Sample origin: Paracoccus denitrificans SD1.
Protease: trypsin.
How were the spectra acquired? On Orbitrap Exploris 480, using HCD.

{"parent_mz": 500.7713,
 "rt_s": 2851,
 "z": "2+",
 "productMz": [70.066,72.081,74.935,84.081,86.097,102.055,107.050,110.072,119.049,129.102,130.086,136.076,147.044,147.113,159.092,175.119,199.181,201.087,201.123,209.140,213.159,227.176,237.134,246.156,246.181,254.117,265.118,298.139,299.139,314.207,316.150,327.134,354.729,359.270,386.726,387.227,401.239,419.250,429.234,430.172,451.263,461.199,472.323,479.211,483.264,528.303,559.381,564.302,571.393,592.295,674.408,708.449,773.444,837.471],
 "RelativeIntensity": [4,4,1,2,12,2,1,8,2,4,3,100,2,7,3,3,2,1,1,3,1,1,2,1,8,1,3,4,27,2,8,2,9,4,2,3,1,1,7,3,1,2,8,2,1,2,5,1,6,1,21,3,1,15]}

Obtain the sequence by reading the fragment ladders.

In neutral form, the 2+ precursor at m/z 500.7713 has a mass of 999.528 Da.

y series (read from the C-terminus; start 19.018, water plus a proton):
y1 147.113: +128.095 = K
y2 246.181: +99.068 = V
y? 559.381: +313.200 = an open gap
y? 674.408: +115.027 = D
y? 837.471: +163.063 = Y
Last y ion to MH+: 163.06 = Y

Together the steps give YYD<gap 313.200>VK, with each open stretch written as its mass.

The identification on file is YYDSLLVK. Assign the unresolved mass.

SLL accounts for the 313.200 gap (calc. 313.200).
Total: 999.528 Da calculated, 999.528 Da from the precursor.

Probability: 0.99
Assignments: V immonium = 72.081, K-NH3 immonium = 84.081, L/I immonium = 86.097, y_1-H2O = 129.102, y_1-NH3 = 130.086, Y immonium = 136.076, y_1 = 147.113, int. LL-CO = 199.181, int. SL = 201.123, int. LV = 213.159, int. LL = 227.176, y_2 = 246.181, int. DSL-H2O = 298.139, a_2 = 299.139, int. SLL = 314.207, int. DSL = 316.150, b_2 = 327.134, int. DSLL = 429.234, int. YDSL = 479.211, y_5 = 559.381, y_6 = 674.408, y_7 = 837.471